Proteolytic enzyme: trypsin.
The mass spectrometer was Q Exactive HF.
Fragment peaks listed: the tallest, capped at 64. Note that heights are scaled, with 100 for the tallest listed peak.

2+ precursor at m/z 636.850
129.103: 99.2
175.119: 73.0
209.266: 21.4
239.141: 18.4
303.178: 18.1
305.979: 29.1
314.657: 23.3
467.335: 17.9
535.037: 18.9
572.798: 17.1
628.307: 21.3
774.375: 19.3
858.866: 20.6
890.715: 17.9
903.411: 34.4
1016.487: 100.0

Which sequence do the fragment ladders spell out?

The precursor ion at m/z 636.850 carries charge 2+, so its neutral mass is 1271.685 Da.

y series from the C-terminal end, starting value H2O + H+ (19.018):
y1 175.119: +156.101 = R
y2 303.178: +128.059 = Q
y 774.375: +471.197 = an unread stretch
y 903.411: +129.036 = E
y 1016.487: +113.076 = L/I
How far from the last y ion to MH+? 256.21 = perhaps K + K

These singly charged ions give only part of the sequence: <256.21>LE<471.197>QR. L is written for L/I.

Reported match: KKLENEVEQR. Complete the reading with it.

KK weighs 256.190, for the gap of 256.21.
NEVE weighs 471.197, for the gap of 471.197.
Peptide mass: 1271.683 Da (calculated).

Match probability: 99%
Matched peaks:
mz,ion
175.119,y1
303.178,y2
572.798,y9^2
774.375,y6
903.411,y7
1016.487,y8